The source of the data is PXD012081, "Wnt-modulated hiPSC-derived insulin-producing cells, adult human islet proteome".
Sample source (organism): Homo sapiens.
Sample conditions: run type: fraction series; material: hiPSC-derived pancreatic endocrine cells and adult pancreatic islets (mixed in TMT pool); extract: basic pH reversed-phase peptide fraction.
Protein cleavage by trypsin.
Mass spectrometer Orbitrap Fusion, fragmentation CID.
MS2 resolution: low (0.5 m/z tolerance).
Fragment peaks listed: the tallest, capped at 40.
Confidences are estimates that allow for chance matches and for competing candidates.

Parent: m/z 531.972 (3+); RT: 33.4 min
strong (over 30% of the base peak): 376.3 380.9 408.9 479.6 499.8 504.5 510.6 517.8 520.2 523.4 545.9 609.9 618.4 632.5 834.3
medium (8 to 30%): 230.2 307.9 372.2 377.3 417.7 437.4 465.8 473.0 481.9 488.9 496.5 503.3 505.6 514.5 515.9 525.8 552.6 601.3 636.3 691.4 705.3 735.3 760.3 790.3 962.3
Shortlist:
* [+229.1629]-AAFVSEQQQK[+229.1629]: 99%
Modifications: a TMT 6/10/11-plex tag on the N-terminus and a TMT 6/10/11-plex tag on K10; Formula: C65[13C]8H118N16[15N]2O21; Explained intensity: 47%; Backbone bonds with an ion: 7 of 9; Source protein: Integrin alpha-3 (ITGA3, P26006); Protein's organism: Homo sapiens; Observed mass: 1592.894 Da; Stretches of unproven order: A1-A2, F3-V4
Marked peaks:
mz,ion
376.3,y1
504.5,y2
632.5,y3
760.3,y4
380.9,y4++
488.9,y6++
372.2,b2
618.4,b4
705.3,b5
834.3,b6
417.7,b6++
962.3,b7
481.9,b7++
545.9,b8++
609.9,b9++
408.9,b6-H2O++
473.0,b7-H2O++
377.3,y1 isotope
505.6,y2 isotope